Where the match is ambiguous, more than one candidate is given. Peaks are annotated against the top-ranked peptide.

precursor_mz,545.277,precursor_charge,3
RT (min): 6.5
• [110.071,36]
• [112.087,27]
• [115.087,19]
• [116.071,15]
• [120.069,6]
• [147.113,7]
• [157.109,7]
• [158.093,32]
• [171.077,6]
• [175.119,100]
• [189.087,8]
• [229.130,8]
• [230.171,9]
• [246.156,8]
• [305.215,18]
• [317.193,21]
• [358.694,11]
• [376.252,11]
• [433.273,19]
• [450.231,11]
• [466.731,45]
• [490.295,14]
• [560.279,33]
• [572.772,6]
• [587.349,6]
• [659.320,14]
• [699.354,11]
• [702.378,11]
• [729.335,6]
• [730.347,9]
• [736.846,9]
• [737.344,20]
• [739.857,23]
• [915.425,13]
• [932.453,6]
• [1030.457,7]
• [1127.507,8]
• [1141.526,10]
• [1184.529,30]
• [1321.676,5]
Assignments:
| m/z | ion |
|---|---|
| 175.119 | y(1) |
| 246.156 | y(2) |
| 317.193 | y(3) |
| 560.279 | y(6) |
| 358.694 | y(7)^2 |
| 932.453 | y(9) |
| 466.731 | y(9)^2 |
| 572.772 | y(11)^2 |
| 433.273 | b(1) |
| 490.295 | b(2) |
| 587.349 | b(3) |
| 702.378 | b(4) |
| 659.320 | b(10)^2 |
| 157.109 | y(1)-18 |
| 158.093 | y(1)-17 |
| 229.130 | y(2)-17 |
| 699.354 | y(7)-17 |
| 915.425 | y(9)-17 |
| 1030.457 | y(10)-17 |
| 1127.507 | y(11)-17 |
| 1184.529 | y(12)-17 |
| 112.087 | imm R-17 |
| 305.215 | whole tag |
Proposed sequence: (tmtpro)-QGPDSERGGEAAR, probability 99%
Modified residues: a TMTpro tag on the N-terminus
Chemical formula: C59[13C]7H109N21[15N]2O25
Monoisotopic mass: 1632.8141 Da
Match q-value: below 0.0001
Measured neutral mass: 1632.809 Da
Residues the ladder does not order: S5-E6, G8-E10

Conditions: In terms of species, the sample is from Homo sapiens. Conditions of this sample: strain: LNCaP; material: nuclear lysate. The protease used was trypsin. Tandem mass spectra were obtained on Orbitrap Exploris 480 by means of HCD fragmentation.